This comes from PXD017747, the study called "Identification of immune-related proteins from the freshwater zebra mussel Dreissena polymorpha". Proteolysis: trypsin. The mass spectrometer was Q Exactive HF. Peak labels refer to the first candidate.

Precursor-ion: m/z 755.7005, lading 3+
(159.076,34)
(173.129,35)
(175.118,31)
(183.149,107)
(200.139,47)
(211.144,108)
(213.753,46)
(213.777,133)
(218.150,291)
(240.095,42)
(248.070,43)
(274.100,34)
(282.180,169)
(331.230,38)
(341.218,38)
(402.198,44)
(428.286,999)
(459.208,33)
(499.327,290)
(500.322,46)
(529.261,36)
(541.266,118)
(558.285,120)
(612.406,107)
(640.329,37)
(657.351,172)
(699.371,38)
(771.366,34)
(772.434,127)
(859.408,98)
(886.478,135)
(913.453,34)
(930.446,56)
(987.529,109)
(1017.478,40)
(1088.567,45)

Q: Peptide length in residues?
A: Residues: 21.

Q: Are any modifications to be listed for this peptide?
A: Yes, this peptide carries deamidation on N8, carbamidomethylation on C11 and carbamidomethylation on C15.

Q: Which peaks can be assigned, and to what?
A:
159.08: internal AS
183.15: internal PL-CO
200.14: y2-H2O
211.14: internal PL
218.15: y2
248.07: internal SC(cam)
274.10: internal SN(deam)A
282.18: internal LAP
331.23: y3
428.29: y4
459.21: b4
499.33: y5
541.27: b5-NH3
558.29: b5
612.41: y6
640.33: b6-NH3
657.35: b6
772.43: y7
859.41: b8
886.48: y8
930.45: b9
987.53: y9
1017.48: b10
1088.57: y10

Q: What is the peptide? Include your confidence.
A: KTDNVVSN(deam)ASC(cam)TTNC(cam)LAPLAK (confidence 98%)